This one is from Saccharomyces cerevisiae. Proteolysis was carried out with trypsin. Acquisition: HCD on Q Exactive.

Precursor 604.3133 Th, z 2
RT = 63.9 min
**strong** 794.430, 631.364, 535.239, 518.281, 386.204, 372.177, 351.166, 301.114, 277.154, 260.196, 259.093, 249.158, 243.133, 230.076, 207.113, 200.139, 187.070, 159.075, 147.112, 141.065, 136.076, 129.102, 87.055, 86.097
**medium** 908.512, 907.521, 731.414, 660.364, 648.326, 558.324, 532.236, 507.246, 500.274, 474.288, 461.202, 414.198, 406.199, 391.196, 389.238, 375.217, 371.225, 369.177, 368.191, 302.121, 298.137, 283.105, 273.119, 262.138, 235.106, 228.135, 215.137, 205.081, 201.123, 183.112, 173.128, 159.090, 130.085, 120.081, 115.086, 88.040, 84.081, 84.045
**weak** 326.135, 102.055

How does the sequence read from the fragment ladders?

In neutral form, the 2+ precursor at m/z 604.3133 has a mass of 1206.612 Da.

y ladder as read from the C-terminus, with water plus a proton (19.018) as the base:
y1 147.112: +128.094 = K
y2 260.196: +113.084 = L/I
y3 389.238: +129.042 = E
y4 518.281: +129.043 = E
y5 631.364: +113.083 = L/I
y6 794.430: +163.066 = Y
Interval from the last y ion to the full peptide (MH+): 413.19 = a gap, left open

b ions, from the N-terminus, starting at a proton (1.007):
b ion 187.070: +186.063 = a gap consistent with W, or A + D, or E + G
b ion 301.114: +114.044 = N
b ion 414.198: +113.084 = L/I

These singly charged ions give only part of the sequence: [gap 186.063]NLYLEELK. I and L are not distinguished.

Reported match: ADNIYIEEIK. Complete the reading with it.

AD weighs 186.064, for the gap of 186.063.
The peptide's calculated mass is 1206.613 Da.

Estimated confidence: near certain, 99%
Labelled peaks:
| m/z | ion |
|---|---|
| 147.112 | y1 |
| 260.196 | y2 |
| 389.238 | y3 |
| 518.281 | y4 |
| 631.364 | y5 |
| 794.430 | y6 |
| 187.070 | b2 |
| 301.114 | b3 |
| 414.198 | b4 |
| 129.102 | y1-H2O |
| 130.085 | y1-NH3 |
| 371.225 | y3-H2O |
| 500.274 | y4-H2O |
| 283.105 | b3-H2O |
| 159.075 | a2 |
| 273.119 | a3 |
| 386.204 | a4 |
| 200.139 | int(NI-CO) |
| 215.137 | int(IE-CO) |
| 228.135 | int(NI) |
| 230.076 | int(DN) |
| 243.133 | int(IE) |
| 249.158 | int(IY-CO) |
| 259.093 | int(EE) |
| 277.154 | int(IY) |
| 372.177 | int(IEE) |
| 391.196 | int(NIY) |
| 406.199 | int(YIE) |
| 535.239 | int(YIEE) |
| 84.045 | Imm-E-H2O |
| 84.081 | Imm-K-NH3 |
| 86.097 | Imm-L/I |
| 87.055 | Imm-N |
| 88.040 | Imm-D |
| 102.055 | Imm-E |
| 136.076 | Imm-Y |